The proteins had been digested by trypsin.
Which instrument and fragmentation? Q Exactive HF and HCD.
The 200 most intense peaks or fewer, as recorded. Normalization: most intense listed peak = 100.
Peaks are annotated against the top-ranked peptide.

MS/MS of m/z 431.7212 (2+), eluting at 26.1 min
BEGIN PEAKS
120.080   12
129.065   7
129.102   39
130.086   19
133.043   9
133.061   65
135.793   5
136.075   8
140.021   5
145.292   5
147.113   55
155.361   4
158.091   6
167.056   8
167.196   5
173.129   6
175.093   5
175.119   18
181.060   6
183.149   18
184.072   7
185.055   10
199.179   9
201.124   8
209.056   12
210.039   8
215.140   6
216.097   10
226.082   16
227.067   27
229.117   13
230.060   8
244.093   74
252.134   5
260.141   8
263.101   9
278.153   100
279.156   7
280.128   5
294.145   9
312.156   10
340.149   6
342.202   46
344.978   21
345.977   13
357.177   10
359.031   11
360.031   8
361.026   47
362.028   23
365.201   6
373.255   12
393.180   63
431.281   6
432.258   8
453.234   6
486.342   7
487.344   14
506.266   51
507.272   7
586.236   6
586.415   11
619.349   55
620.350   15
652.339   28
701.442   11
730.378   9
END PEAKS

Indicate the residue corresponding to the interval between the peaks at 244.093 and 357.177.
Observed difference: 113.084. Matching residue: leucine or isoleucine (L/I). Residue mass: 113.084.

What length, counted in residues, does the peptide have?
The peptide has 7 residues.

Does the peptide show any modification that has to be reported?
Negative.

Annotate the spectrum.
147.113 (y1), 278.153 (y2), 506.266 (y4), 619.349 (y5), 244.093 (b2), 357.177 (b3), 129.102 (y1-18), 130.086 (y1-17), 260.141 (y2-18), 730.378 (y6-17), 365.201 (y6-18^2+), 226.082 (b2-18), 227.067 (b2-17), 340.149 (b3-17), 216.097 (a2), 201.124 (int EV-28), 229.117 (int EV), 342.202 (int IEV), 279.156 (y2 isotope), 507.272 (y4 isotope), 620.350 (y5 isotope)

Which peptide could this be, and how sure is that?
{"DQIEVMK": 0.90}

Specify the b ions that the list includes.
b2 and b3.

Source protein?
Cytoplasmic dynein 2 heavy chain 1 (DYNC2H1, Q8NCM8), residues 1031 to 1037.

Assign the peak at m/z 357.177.
m/z 357.177 is identified as b3, representing the first 3 residues (DQI), charge 1+.